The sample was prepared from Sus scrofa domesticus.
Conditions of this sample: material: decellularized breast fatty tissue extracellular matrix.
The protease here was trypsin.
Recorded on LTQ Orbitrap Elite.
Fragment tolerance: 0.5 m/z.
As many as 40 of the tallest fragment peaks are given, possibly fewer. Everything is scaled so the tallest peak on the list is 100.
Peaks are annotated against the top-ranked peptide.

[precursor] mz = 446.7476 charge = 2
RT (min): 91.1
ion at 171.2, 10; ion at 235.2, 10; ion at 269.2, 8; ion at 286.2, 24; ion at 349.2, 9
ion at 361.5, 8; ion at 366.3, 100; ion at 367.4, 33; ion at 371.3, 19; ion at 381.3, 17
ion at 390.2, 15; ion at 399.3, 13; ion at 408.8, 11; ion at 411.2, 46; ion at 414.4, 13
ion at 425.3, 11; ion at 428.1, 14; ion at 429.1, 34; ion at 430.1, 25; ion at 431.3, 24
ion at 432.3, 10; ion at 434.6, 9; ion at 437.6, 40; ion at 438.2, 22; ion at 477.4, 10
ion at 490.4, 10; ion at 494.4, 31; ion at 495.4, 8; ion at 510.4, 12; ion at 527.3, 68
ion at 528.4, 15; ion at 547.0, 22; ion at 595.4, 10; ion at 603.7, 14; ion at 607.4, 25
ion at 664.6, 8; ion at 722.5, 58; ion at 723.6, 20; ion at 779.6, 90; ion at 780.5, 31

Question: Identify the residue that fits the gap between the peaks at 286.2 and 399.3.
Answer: A residue mass of 113.1, that of leucine or isoleucine (L/I), matches the observed gap of 113.1.

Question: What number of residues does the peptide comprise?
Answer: 8 residues.

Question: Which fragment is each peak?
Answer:
* 269.2 = y2+ +HI
* 366.3 = y3+ +P
* 494.4 = y4+ +Q
* 607.4 = y5+ +L
* 722.5 = y6+ +D
* 361.5 = y6++
* 779.6 = y7+ +G
* 390.2 = y7++
* 171.2 = b2+ +IG
* 286.2 = b3+ +D
* 399.3 = b4+ +L
* 527.3 = b5+ +Q
* 510.4 = b5-NH3+
* 371.3 = a4+
* 437.6 = parent-H2O++
* 367.4 = y3+ M+1
* 495.4 = y4+ M+1
* 528.4 = b5+ M+1
* 723.6 = y6+ M+1
* 780.5 = y7+ M+1

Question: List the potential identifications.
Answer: IGDLQPHI - 0.99